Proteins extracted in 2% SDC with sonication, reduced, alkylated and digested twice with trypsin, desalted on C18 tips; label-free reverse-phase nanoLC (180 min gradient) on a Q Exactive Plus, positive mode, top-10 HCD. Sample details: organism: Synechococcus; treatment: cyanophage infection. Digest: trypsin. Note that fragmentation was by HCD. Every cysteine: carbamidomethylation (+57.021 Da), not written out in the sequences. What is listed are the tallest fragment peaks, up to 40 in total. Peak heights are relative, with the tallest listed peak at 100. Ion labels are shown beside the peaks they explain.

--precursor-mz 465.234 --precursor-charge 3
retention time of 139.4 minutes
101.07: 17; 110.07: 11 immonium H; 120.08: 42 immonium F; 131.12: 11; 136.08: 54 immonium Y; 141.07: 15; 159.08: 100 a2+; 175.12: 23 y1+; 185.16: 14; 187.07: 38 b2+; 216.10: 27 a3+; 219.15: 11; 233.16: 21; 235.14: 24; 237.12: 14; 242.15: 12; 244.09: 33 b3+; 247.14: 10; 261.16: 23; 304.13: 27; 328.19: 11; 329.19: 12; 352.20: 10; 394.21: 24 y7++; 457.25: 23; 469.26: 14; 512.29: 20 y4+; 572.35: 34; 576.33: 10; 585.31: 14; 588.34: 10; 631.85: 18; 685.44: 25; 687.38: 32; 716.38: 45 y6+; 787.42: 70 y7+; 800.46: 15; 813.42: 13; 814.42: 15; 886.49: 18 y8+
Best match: DAGTYVAGFSHLR (confidence 99%)
Modifications: none
Chemical formula: C62H92N18O19
Bonds covered: 7 of 12
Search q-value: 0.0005
Neutral mass: 1392.680 Da
Termini: one end was not made by the enzyme
Residues the ladder does not order: D1-A2, T4-Y5, G8-F9, S10-L12